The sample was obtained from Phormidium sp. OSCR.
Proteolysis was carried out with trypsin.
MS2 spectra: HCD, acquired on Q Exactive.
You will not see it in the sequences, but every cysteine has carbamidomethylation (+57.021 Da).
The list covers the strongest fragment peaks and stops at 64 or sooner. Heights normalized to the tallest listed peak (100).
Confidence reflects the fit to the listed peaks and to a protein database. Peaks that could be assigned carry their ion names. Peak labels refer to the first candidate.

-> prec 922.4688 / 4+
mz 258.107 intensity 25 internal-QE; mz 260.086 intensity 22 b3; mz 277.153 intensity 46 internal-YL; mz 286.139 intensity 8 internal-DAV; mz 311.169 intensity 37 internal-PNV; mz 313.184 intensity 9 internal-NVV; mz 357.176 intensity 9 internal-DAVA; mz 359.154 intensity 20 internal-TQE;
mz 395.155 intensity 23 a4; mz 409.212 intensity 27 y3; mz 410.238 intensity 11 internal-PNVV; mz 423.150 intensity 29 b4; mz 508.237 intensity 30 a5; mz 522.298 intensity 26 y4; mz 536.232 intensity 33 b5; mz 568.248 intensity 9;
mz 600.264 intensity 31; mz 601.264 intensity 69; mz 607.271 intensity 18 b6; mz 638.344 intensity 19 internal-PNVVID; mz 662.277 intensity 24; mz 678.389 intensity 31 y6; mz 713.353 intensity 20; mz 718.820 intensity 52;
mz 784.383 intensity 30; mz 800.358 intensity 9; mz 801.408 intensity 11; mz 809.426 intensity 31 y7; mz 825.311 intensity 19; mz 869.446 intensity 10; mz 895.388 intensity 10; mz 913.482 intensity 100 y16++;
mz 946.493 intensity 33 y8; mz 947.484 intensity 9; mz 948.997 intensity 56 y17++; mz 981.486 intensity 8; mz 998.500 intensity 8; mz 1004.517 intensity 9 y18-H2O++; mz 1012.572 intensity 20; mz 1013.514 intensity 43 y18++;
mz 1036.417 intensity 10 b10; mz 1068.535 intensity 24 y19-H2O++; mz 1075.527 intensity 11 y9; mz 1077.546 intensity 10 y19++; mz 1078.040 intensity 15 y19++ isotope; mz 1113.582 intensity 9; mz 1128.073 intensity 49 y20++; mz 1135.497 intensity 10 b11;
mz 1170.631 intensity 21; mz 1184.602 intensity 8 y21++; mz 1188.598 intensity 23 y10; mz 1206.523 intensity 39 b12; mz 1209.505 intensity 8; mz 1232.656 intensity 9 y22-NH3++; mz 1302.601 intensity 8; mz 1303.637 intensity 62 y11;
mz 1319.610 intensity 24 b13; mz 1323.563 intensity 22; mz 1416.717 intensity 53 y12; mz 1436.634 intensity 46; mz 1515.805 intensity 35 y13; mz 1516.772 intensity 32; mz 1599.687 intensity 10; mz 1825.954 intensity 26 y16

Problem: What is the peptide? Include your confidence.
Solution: GSDYLADQDAVALLTQEAPNVVIDLEHMGVLFSR, confident

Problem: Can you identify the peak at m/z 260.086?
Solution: The ion at m/z 260.086 is b3, corresponding to the first 3 residues (GSD), charge 1+.

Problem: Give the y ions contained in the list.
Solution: y3, y4, y6, y7, y8, y9, y10, y11, y12, y13, y16, y17, y18, y19, y20 and y21.